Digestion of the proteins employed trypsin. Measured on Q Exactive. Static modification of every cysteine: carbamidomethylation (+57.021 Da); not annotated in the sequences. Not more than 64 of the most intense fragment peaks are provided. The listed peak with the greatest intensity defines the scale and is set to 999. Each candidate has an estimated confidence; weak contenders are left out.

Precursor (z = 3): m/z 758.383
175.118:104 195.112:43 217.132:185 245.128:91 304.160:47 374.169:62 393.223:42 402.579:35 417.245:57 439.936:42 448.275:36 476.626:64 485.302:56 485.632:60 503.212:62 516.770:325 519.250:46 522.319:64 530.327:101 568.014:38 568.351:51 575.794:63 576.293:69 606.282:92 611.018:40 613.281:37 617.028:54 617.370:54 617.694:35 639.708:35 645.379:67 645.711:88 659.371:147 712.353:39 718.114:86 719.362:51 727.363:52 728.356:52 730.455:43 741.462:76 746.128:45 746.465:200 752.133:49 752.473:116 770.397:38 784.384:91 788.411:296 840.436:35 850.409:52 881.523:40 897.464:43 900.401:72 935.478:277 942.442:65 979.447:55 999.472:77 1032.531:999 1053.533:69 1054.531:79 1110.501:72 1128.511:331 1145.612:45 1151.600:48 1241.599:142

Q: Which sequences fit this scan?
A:
  ADGTGPTKGDVEIPFEEILER (99%)

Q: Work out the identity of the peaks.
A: [(175.118, "y1"), (304.160, "y2"), (417.245, "y3"), (530.327, "y4"), (659.371, "y5"), (788.411, "y6"), (935.478, "y7"), (1032.531, "y8"), (516.770, "y8++"), (1145.612, "y9"), (728.356, "b8"), (900.401, "b10"), (999.472, "b11"), (1128.511, "b12"), (1241.599, "b13"), (770.397, "y6-H2O"), (1110.501, "b12-H2O"), (217.132, "int. PF-CO"), (245.128, "int. PF"), (374.169, "int. PFE"), (503.212, "int. PFEE")]
Apparently also in the isolation window: VLSKPAEGVVSEVEMLSSQER (3+), giving y4 519.250, y5 606.282, y6 719.362, y7 850.409, y8 979.447